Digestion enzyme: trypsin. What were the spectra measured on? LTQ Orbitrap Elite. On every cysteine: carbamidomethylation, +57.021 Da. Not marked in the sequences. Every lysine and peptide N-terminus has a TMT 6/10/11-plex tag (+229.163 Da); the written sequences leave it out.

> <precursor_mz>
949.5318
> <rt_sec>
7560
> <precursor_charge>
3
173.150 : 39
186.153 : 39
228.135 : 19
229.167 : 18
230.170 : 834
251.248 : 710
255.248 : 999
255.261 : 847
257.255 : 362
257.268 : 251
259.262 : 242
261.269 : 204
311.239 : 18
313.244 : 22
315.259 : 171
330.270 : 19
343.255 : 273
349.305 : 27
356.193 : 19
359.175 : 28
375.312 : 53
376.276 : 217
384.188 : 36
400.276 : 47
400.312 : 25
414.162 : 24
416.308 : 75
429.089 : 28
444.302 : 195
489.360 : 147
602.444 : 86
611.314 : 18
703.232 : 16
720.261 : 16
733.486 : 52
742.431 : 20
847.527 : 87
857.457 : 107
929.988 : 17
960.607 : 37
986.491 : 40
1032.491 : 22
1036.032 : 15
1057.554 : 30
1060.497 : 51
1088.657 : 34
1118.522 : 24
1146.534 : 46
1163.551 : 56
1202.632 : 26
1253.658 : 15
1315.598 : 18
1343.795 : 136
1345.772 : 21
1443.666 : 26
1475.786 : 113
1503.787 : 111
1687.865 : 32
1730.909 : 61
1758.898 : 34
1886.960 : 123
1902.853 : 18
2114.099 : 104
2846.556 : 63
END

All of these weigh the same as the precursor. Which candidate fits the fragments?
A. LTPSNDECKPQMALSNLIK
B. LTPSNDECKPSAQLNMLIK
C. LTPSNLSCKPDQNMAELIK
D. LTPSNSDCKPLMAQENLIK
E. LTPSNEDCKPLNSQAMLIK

LTPSNDECKPSAQLNMLIK, candidate B.

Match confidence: very strong, 99%
Matched peaks:
y1 376.276
y2 489.360
y3 602.444
y4 733.486
y5 847.527
y6 960.607
y7 1088.657
y10 1343.795
b1 343.255
b2 444.302
b5 742.431
b6 857.457
b7 986.491
b8 1146.534
b9 1503.787
b11 1687.865
b12 1758.898
b13 1886.960
b15 2114.099
b15^2 1057.554
a1 315.259
a2 416.308
a9 1475.786
a12 1730.909
precursor 2846.556
internal QLN 356.193
internal LNM 359.175
internal PSAQ 384.188
internal PSND 414.162
internal PSAQLN 611.314
internal PSNDEC 703.232
intact tag 230.170